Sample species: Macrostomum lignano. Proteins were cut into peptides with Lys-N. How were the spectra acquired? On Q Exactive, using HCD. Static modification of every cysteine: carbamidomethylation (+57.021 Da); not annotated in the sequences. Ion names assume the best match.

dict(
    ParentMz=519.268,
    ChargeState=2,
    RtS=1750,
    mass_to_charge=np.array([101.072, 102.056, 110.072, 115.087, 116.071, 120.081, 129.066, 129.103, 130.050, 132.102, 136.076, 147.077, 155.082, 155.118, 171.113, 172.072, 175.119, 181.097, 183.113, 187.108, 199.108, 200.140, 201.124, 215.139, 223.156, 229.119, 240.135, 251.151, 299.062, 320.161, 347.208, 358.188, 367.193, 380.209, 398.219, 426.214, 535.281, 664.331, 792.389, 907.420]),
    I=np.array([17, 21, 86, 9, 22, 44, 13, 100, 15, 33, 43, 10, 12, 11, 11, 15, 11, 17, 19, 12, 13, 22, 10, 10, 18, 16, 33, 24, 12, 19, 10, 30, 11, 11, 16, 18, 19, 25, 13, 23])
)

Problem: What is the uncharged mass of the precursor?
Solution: Neutral mass = 2 × (m/z − 1.00728) = 1036.521 Da.

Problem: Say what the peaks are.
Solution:
* 132.102 = y1 +L
* 200.140 = b2 +KA
* 347.208 = b3 +F
* 664.331 = b6 +STE
* 792.389 = b8 +AG
* 229.119 = y2-NH3
* 183.113 = b2-NH3
* 102.056 = immonium E
* 120.081 = immonium F

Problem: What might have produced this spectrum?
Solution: KAFSTEAGNL
ID confidence: 99%
Could also be: nothing close

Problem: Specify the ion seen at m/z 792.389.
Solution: The ion at m/z 792.389 is b8, corresponding to the first 8 residues (KAFSTEAG), charge 1+.

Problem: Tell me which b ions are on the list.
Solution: b2, b3, b6 and b8.

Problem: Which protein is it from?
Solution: PDZ domain-containing protein (A0A1I8GBC0), residues 3476 to 3485 (shared; other genes: 3).

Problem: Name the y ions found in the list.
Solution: y1.